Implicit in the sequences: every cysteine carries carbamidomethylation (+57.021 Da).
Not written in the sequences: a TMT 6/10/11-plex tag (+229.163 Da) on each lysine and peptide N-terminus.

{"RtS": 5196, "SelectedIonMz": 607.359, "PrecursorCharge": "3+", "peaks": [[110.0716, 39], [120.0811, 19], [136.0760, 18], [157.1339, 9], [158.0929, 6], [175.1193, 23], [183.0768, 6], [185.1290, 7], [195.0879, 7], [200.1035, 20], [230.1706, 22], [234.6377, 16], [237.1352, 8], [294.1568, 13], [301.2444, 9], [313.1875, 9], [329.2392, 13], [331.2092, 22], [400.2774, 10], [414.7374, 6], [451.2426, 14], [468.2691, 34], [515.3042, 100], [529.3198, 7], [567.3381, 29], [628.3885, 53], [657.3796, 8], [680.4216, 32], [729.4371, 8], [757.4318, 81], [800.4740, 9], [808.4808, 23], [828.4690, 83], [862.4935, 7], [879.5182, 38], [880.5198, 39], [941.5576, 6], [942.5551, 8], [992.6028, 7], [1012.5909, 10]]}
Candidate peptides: {"VADIEAIAQLVHGVR": "99%"}
Modified residues: only the fixed ones
Molecular formula: C78[13C]4H139N22[15N]O23
Intensity explained: 92%
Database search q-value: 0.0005
Taxon: Drosophila melanogaster
Labelled peaks:
- 110.0716: imm(H)
- 157.1339: int(AI-CO)
- 158.0929: y1-NH3
- 175.1193: y1
- 185.1290: int(AI)
- 195.0879: int(HG)
- 200.1035: int(AQ)
- 230.1706: whole tag
- 234.6377: y4++
- 237.1352: int(VH)
- 294.1568: int(VHG)
- 301.2444: a1
- 313.1875: int(IAQ)
- 329.2392: b1
- 331.2092: y3
- 400.2774: b2
- 451.2426: y4-NH3
- 468.2691: y4
- 515.3042: b3
- 567.3381: y5
- 628.3885: b4
- 680.4216: y6
- 729.4371: a5
- 757.4318: b5
- 800.4740: a6
- 808.4808: y7
- 828.4690: b6
- 862.4935: y8-NH3
- 879.5182: y8
- 880.5198: y8 M+1
- 941.5576: b7
- 992.6028: y9
- 1012.5909: b8

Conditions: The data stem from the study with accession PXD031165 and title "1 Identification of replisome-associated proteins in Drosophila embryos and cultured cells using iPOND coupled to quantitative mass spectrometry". The analysed material came from Drosophila melanogaster. iPOND (isolation of proteins on nascent DNA) coupled to TMT quantitative proteomics was used to identify replication fork-associated proteins in post-MZT Drosophila embryos and cultured S2 cells. EdU pulse-labelled samples were compared with thymidine chase controls across biological replicates multiplexed in one TMT experiment per system. Recorded for this sample: extract: iPOND streptavidin pull-down of EdU-labelled nascent chromatin; multiplexed conditions: EdU pulse and thymidine chase replicates. Enzymatic digestion was performed using trypsin. Which fragmentation method? HCD.